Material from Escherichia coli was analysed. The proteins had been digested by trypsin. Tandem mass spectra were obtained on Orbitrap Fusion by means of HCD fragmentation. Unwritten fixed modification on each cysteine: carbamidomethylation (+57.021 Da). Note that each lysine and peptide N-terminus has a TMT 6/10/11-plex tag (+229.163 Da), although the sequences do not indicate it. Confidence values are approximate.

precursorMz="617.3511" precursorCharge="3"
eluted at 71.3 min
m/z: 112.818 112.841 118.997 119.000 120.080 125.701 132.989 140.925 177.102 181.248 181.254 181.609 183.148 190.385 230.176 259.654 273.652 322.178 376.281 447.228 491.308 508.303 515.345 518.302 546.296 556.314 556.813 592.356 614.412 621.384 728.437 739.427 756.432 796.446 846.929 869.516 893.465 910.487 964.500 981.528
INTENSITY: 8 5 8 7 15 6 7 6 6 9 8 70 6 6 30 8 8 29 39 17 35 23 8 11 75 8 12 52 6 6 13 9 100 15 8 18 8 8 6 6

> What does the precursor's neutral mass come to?
1849.031 Da, calculated as (m/z − 1.00728) × 3.

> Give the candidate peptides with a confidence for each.
1. CGVPLIANGFTDK: near certain, 99%

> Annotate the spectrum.
120.080 [imm F], 376.281 [y1], 447.228 [b2], 491.308 [y2], 518.302 [a3], 546.296 [b3], 592.356 [y3], 728.437 [a5], 739.427 [y4], 756.432 [b5], 796.446 [y5], 869.516 [b6], 893.465 [y6-NH3], 910.487 [y6], 964.500 [y7-NH3], 981.528 [y7]

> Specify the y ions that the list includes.
y1, y2, y3, y4, y5, y6 and y7.

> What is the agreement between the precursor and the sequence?
theoretical_mz=617.3464; error=+7.6 ppm.